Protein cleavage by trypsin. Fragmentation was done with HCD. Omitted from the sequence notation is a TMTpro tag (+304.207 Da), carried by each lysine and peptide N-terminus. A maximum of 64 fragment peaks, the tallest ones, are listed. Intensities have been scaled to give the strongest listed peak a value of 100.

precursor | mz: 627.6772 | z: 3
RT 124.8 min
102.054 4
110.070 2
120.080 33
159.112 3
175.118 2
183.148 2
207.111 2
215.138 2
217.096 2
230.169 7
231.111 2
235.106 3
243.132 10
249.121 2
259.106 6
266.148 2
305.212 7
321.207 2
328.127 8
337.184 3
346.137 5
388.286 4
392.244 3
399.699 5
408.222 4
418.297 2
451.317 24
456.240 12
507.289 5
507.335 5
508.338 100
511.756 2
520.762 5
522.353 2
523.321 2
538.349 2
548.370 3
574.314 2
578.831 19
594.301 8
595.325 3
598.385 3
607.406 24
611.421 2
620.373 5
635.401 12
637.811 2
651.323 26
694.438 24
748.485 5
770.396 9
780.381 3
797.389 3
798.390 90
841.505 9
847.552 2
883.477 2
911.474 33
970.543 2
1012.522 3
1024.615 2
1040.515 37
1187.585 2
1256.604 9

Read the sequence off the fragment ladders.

The precursor is at m/z 627.6772, its charge is 3+, and its neutral mass is 1880.010 Da.

Starting from water plus a proton (19.018), the y series reads from the C-terminus:
y1 451.317: +432.299 = K(+304.21)
y2 508.338: +57.021 = G
y3 607.406: +99.068 = V
y4 694.438: +87.032 = S
y5 841.505: +147.067 = F
y6 970.543: +129.038 = E
Interval from the last y ion to the full peptide (MH+): 910.47 = an unassigned stretch

For the b series, read from the N-terminus and start from a proton (1.007):
b1 392.244: +391.237 = S with the terminal +304.21
b3 594.301: +202.057 = tentatively D + S, order unknown
b4 651.323: +57.022 = G
b5 798.390: +147.067 = F
b6 911.474: +113.084 = L/I
b7 1040.515: +129.041 = E
b8 1187.585: +147.070 = F

That gives S{202.057}GFLEFSVGK; these steps do not settle the rest. L = Leu or Ile.

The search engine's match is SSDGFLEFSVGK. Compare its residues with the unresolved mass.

202.057 Da is SD, whose residues add up to 202.059.
Peptide mass: 1880.018 Da (calculated).

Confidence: 99%
Fragment matches: 451.317 [y1] | 508.338 [y2] | 607.406 [y3] | 694.438 [y4] | 841.505 [y5] | 970.543 [y6] | 392.244 [b1] | 594.301 [b3] | 651.323 [b4] | 798.390 [b5] | 911.474 [b6] | 1040.515 [b7] | 1187.585 [b8] | 780.381 [b5-H2O] | 1256.604 [b9-H2O] | 770.396 [a5] | 883.477 [a6] | 1012.522 [a7] | 207.111 [int(FS-CO)] | 215.138 [int(LE-CO)] | 217.096 [int(FS-H2O)] | 235.106 [int(FS)] | 243.132 [int(LE)] | 102.054 [imm E] | 120.080 [imm F] | 305.212 [intact tag]